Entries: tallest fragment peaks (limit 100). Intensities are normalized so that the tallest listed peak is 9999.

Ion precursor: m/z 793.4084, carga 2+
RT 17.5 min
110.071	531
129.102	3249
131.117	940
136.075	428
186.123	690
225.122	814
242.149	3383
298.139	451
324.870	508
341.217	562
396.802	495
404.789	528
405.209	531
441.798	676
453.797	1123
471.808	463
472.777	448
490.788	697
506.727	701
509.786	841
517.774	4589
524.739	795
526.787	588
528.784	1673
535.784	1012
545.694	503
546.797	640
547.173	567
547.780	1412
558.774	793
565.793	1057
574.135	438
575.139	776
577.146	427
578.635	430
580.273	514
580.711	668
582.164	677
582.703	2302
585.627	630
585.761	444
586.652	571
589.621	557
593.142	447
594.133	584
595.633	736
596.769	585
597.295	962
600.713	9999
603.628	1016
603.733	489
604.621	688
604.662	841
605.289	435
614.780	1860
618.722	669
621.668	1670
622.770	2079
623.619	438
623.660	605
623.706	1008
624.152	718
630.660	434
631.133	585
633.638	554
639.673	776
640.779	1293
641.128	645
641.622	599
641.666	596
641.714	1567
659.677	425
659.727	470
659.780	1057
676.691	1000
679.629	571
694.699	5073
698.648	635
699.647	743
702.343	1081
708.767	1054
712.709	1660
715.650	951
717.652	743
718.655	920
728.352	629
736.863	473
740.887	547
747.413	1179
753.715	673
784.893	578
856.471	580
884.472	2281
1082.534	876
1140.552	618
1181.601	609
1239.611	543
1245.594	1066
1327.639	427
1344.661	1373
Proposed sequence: IQVYSRHPAENGKS
Probability correct: 0.99
Modifications: none
Molecular formula: C68H108N22O22
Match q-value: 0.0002
Organism: Homo sapiens
What each peak is: 110.071: H immonium, 136.075: Y immonium, 225.122: b2-NH3, 242.149: b2, 298.139: int PAE, 341.217: b3, 405.209: y4, 517.774: b9-H2O 2+, 526.787: b9 2+, 597.295: int PAENGK, 605.289: y6, 614.780: y11-NH3 2+, 702.343: y7, 728.352: y13-NH3 2+, 736.863: y13 2+, 740.887: b13 2+, 747.413: b6, 784.893: precursor-NH3 2+, 856.471: a7, 884.472: b7, 1082.534: y10, 1181.601: b10, 1245.594: y11, 1327.639: y12-NH3, 1344.661: y12

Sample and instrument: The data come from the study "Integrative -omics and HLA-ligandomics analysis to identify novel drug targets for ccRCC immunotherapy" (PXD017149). The biological source of the sample is Homo sapiens. Experimental condition: material: tumor tissue; clinical group: clear cell renal cell carcinoma; extract: HLA class II peptides (Tü39 and L243 immunoprecipitation). Sample preparation did not include digestion with a protease. MS/MS on LTQ Orbitrap, fragmentation by HCD.